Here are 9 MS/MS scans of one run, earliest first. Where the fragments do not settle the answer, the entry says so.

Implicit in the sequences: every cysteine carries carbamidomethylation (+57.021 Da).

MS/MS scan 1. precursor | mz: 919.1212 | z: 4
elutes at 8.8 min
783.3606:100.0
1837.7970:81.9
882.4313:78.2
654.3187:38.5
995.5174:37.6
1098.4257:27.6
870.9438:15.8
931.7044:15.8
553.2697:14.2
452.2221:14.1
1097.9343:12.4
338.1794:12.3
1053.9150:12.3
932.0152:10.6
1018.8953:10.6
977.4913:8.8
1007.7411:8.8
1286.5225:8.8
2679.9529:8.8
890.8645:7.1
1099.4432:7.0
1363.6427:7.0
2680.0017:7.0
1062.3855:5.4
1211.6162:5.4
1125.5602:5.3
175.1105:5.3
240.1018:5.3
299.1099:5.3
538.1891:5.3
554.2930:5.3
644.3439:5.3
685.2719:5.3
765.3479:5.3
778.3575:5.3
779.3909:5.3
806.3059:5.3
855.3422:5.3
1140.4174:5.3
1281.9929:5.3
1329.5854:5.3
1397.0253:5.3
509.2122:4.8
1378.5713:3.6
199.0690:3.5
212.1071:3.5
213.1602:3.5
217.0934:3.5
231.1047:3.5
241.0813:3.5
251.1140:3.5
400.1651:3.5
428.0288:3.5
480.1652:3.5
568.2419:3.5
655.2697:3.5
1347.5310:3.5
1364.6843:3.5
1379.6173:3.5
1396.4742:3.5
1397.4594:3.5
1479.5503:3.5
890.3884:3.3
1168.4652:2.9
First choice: M[Oxidation]DHHFDNGSNLHEGDEGGSAATSS[Phospho]EIVETTNYR
Match probability: 40%
Not ruled out: M[Oxidation]DHHFDNGSNLHEGDEGGSAATS[Phospho]SEIVETTNYR 40%; M[Oxidation]DHHFDNGSNLHEGDEGGSAAT[Phospho]SSEIVETTNYR 5%
The peaks do not settle the modification site.
Peak labels, assuming the first:
y_2	338.18
y_3	452.22
y_4	553.27
y_5	654.32
y_6	783.36
y_7	882.43
y_8	995.52
y_11	1378.57
b_21 2+	1097.93
y_6-H2O	765.35
y_8-H2O	977.49
b_2-CH4SO	199.07
b_20-NH3 2+	1053.92
b_26-H3PO4 2+	1347.53
int. IV	213.16

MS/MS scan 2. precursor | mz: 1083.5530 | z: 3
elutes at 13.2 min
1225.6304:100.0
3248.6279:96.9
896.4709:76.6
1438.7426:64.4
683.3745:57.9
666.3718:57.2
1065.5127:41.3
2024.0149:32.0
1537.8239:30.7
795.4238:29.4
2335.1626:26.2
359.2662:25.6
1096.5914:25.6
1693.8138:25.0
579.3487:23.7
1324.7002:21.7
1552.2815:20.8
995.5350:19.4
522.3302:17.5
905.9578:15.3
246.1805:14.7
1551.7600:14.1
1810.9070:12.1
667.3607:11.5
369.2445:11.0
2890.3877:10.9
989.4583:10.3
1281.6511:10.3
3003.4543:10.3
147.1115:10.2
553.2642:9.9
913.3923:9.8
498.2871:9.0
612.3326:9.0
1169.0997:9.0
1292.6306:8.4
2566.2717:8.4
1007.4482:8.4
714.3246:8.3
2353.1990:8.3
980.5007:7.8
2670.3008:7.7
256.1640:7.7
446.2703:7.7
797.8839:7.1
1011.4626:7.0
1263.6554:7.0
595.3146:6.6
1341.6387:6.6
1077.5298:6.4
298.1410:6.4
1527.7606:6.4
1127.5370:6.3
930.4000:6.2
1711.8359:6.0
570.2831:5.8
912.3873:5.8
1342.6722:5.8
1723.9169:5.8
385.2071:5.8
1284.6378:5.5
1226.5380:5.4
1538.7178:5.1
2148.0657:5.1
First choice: AAIIENAPAESTIDESVVNVETVTESGYIVK
Match probability: 99%
Precursor error: +0.7 ppm | Intensity explained: 78%
Peak labels:
y_1	147.11
y_2	246.18
y_3	359.27
y_4	522.33
y_5	579.35
y_6	666.37
y_7	795.42
y_8	896.47
y_9	995.54
y_10	1096.59
y_11	1225.63
y_12	1324.70
y_13	1438.74
y_14	1537.82
y_16	1723.92
y_24	2566.27
b_3	256.16
b_4	369.24
b_5	498.29
b_6	612.33
b_7	683.37
b_10	980.50
b_13	1281.65
b_17	1711.84
b_18	1810.91
b_20	2024.01
b_23	2353.20
b_26	2670.30
b_28	2890.39
b_29	3003.45
b_6-NH3	595.31
b_13-H2O	1263.66
b_17-H2O	1693.81
b_23-H2O	2335.16
precursor-H2O 3+	1077.53
precursor	3248.63
int. PAE	298.14

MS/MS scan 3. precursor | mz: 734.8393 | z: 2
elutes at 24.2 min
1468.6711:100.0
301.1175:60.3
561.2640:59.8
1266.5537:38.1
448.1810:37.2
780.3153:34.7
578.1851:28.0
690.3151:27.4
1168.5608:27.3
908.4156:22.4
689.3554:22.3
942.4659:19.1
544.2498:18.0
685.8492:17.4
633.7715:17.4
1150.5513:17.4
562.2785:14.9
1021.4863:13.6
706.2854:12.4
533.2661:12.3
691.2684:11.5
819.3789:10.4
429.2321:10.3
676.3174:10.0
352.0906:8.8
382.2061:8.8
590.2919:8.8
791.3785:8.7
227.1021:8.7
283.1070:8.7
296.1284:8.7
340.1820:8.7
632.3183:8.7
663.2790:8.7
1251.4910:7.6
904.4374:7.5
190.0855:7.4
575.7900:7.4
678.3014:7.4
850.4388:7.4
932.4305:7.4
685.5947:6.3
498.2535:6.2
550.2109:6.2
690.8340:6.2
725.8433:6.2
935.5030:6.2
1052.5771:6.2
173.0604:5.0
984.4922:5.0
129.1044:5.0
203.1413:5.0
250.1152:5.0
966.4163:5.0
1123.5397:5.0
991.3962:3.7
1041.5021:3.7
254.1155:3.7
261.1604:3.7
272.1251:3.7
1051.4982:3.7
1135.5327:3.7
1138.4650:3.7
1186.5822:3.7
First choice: DGQFIKPSS[Phospho]PEIA
Match probability: 85%
Not ruled out: DGQFIKPS[Phospho]SPEIA 10%
The peaks do not settle the modification site.
Precursor error: -0.4 ppm | Intensity explained: 70%
Peak labels, assuming the first:
y_2	203.14
y_4	429.23
y_7	780.32
y_8	908.42
y_9	1021.49
y_10	1168.56
b_3	301.12
b_4	448.18
b_5	561.26
b_6	689.36
b_11	1266.55
b_11 2+	633.77
b_12 2+	690.32
y_5-H3PO4	498.25
y_10-H2O	1150.55
b_3-H2O	283.11
b_9-H3PO4	942.47
a_5	533.27
precursor-H3PO4 2+	685.85
precursor-H2O 2+	725.84
precursor	1468.67
int. PE	227.10
int. FI	261.16
int. PSS[Phospho]	352.09
int. PSS[Phospho]PE	578.19
int. PSS[Phospho]PEI	691.27

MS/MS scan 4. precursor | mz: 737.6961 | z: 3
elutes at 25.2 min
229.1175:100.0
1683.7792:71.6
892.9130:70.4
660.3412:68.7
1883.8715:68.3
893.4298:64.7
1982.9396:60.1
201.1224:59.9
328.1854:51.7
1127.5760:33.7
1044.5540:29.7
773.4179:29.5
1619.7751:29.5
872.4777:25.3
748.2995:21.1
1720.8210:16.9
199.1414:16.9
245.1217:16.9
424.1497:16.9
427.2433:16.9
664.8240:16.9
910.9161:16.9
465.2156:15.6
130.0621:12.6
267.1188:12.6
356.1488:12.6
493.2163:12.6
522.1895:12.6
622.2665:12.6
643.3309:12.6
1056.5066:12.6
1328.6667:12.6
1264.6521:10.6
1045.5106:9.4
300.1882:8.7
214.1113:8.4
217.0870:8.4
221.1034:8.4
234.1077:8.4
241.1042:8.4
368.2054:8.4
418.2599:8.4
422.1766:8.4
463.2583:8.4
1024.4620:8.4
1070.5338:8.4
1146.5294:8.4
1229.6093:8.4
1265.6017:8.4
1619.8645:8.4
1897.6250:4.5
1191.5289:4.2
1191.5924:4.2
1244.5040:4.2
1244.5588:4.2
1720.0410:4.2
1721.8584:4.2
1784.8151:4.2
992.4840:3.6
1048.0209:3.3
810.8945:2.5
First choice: VEVVTPEEHM[Oxidation]GDVIGNLNSR
Match probability: 99%
Precursor error: +1.2 ppm | Intensity explained: 65%
Peak labels:
y_6	660.34
y_7	773.42
y_8	872.48
y_10	1044.55
y_11	1191.59
y_12 2+	664.82
y_15	1683.78
y_16	1784.82
y_16 2+	892.91
y_17	1883.87
y_18	1982.94
y_19 2+	1056.51
b_2	229.12
b_3	328.19
y_2-NH3	245.12
y_11-CH4SO	1127.58
y_15-CH4SO	1619.78
y_16-CH4SO	1720.82
a_2	201.12
a_3	300.19
int. VV	199.14

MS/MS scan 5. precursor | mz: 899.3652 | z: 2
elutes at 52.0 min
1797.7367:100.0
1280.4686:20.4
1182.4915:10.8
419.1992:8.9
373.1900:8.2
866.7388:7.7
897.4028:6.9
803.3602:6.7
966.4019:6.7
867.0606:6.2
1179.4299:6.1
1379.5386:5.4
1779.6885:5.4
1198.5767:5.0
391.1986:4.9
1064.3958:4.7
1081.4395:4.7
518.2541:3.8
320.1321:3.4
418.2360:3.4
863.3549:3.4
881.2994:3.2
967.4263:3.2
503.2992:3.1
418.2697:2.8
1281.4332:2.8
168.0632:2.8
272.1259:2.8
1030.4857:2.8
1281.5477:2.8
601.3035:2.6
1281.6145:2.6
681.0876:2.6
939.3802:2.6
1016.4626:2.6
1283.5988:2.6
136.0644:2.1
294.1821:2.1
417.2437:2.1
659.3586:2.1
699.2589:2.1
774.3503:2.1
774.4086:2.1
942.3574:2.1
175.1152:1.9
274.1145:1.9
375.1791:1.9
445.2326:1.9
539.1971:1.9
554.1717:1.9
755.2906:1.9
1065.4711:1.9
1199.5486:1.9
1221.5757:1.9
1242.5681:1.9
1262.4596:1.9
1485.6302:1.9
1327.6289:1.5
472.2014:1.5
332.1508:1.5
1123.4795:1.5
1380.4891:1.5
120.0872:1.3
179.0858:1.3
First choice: VDGFVTDYSDS[Phospho]DLER
Match probability: 80%
Not ruled out: VDGFVTDYS[Phospho]DSDLER 20%
The peaks do not settle the modification site.
Peak labels, assuming the first:
y_3	417.24
y_5	699.26
y_8	1064.40
y_9	1179.43
y_10	1280.47
y_11	1379.54
b_3	272.13
b_4	419.20
b_5	518.25
b_8	897.40
y_7-H3PO4	803.36
y_10-H3PO4	1182.49
y_10-H2O	1262.46
y_11-H3PO4	1281.55
y_12-NH3 2+	755.29
y_13-H3PO4	1485.63
b_6-H2O	601.30
b_9-H2O	966.40
b_10-H2O	1081.44
a_4	391.20
precursor	1797.74

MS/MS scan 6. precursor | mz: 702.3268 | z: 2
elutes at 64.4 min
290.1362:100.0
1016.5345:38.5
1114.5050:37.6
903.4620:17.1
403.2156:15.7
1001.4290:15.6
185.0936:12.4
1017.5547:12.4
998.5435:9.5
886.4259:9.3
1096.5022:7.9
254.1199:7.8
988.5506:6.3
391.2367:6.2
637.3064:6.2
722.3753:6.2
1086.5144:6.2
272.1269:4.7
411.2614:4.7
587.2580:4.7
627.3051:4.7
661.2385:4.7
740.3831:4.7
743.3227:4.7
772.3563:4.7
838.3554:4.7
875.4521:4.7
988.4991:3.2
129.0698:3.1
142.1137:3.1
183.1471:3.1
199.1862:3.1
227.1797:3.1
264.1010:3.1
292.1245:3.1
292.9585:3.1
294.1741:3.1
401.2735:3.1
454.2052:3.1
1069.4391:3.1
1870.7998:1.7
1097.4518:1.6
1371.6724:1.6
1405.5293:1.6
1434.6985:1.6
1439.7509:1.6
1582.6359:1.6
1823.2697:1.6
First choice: LLGSVS[Phospho]SNYLPSS
Match probability: 45%
Not ruled out: LLGS[Phospho]VSSNYLPSS 25%; LLGSVSS[Phospho]NYLPSS 20%
The peaks do not settle the modification site.
Peak labels, assuming the first:
y_3	290.14
y_4	403.22
b_2	227.18
b_6	637.31
b_8	838.36
b_9	1001.43
b_10	1114.51
y_3-H2O	272.13
b_8-H3PO4	740.38
b_9-H3PO4	903.46
b_10-H3PO4	1016.53
b_10-H2O	1096.50
a_10	1086.51

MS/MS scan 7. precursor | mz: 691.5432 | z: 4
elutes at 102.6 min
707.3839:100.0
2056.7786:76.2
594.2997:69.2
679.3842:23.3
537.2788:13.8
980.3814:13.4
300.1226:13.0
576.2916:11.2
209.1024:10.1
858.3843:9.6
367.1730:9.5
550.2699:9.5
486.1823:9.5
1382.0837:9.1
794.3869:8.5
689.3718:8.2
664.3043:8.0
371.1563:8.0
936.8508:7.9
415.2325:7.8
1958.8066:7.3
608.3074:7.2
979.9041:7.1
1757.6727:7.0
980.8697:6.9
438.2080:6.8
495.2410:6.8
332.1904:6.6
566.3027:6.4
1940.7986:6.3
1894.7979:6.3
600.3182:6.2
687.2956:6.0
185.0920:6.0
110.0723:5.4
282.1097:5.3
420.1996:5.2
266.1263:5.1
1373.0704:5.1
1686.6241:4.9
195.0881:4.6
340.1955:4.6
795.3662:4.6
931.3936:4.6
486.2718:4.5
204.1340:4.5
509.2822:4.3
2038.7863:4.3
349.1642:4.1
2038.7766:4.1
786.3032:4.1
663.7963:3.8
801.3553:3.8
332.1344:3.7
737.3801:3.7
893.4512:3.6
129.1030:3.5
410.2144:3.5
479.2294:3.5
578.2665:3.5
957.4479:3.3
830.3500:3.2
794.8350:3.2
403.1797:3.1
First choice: AHGTAVGLPSDADM[Oxidation]GNS[Phospho]EVGHNAM[Oxidation]GAGK
Match probability: 99%
Precursor error: +0.4 ppm | Intensity explained: 85%
Peak labels:
y_2	204.13
y_4	332.19
y_5	479.23
y_6	550.27
y_7	664.30
y_8	801.36
y_9	858.38
y_10	957.45
y_15 2+	786.30
y_16	1686.62
y_17	1757.67
y_18 2+	936.85
y_19 2+	980.38
y_20	2056.78
b_2	209.10
b_3	266.13
b_4	367.17
b_5	438.21
b_6	537.28
b_7	594.30
b_8	707.38
b_25 3+	830.35
y_1-H2O	129.10
y_5-CH4SO	415.23
y_9-CH4SO	794.39
y_12-H3PO4 2+	578.27
y_14-H3PO4 2+	663.80
y_16-H3PO4 2+	794.84
y_19-H3PO4 2+	931.39
y_20-H3PO4	1958.81
y_20-H2O	2038.78
y_20-H3PO4 2+	979.90
b_4-H2O	349.16
b_5-H2O	420.20
b_7-H2O	576.29
b_8-H2O	689.37
a_5	410.21
a_6	509.28
a_7	566.30
a_8	679.38
precursor-NH3 4+	687.30
precursor 2+	1382.08
int. PS	185.09
int. HG	195.09
int. PSDA	371.16
int. PSDAD	486.18
H immonium	110.07

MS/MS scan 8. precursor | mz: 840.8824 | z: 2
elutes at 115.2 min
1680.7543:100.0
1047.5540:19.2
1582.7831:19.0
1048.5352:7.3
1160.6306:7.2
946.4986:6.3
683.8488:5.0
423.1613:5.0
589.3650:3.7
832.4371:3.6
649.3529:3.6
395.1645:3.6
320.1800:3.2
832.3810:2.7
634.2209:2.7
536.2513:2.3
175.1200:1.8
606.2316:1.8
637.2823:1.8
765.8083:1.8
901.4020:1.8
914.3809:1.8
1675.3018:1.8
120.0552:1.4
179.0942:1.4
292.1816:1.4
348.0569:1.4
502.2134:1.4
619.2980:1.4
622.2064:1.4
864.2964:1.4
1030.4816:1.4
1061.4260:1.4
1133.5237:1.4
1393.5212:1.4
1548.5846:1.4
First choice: TDS[Phospho]HITNQDSTLLR
Match probability: 85%
Not ruled out: T[Phospho]DSHITNQDSTLLR 15%
The peaks do not settle the modification site.
Precursor error: -0.8 ppm | Intensity explained: 74%
Peak labels, assuming the first:
y_1	175.12
y_5	589.37
y_7	832.44
y_8	946.50
y_9	1047.55
y_10	1160.63
y_11 2+	649.35
b_5	634.22
y_12-H3PO4 2+	683.85
b_4-H3PO4	423.16
b_5-H3PO4	536.25
b_6-H3PO4	637.28
a_5	606.23
precursor-NH3 2+	832.38
precursor	1680.75

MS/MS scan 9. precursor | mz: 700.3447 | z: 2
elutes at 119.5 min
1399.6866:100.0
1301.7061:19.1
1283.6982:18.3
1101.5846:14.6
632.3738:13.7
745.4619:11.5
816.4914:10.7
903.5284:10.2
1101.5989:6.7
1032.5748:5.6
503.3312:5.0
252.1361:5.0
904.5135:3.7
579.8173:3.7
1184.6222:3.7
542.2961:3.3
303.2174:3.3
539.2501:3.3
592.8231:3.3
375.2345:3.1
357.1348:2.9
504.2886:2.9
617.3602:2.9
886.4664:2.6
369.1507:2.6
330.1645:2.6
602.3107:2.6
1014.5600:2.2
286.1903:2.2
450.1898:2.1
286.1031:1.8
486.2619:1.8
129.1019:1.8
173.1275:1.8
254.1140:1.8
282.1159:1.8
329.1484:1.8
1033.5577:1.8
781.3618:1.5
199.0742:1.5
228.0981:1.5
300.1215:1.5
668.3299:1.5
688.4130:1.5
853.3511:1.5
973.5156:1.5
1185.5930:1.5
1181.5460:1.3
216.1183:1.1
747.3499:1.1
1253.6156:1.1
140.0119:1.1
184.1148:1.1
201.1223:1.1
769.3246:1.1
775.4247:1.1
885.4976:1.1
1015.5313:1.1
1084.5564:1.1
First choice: VTS[Phospho]ESALESLRK
Match probability: 95%
Precursor error: -0.5 ppm | Intensity explained: 60%
Peak labels:
y_2	303.22
y_4	503.33
y_5	632.37
y_6	745.46
y_7	816.49
y_8	903.53
y_9	1032.57
b_2	201.12
y_1-H2O	129.10
y_2-NH3	286.19
y_8-H2O	885.50
y_9-H2O	1014.56
y_9-NH3	1015.53
y_10-H3PO4	1101.58
y_10-H2O	1181.55
a_2	173.13
precursor	1399.69
int. LES	330.16

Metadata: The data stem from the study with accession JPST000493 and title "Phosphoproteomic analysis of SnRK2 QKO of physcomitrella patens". Phosphopeptide analysis by LC-MS/MS on a TripleTOF 5600; identification with Mascot and label-free quantification with Skyline. Recorded for this sample: organism: Physcomitrella patens. Proteins were proteolysed with trypsin. The data come from TripleTOF 5600.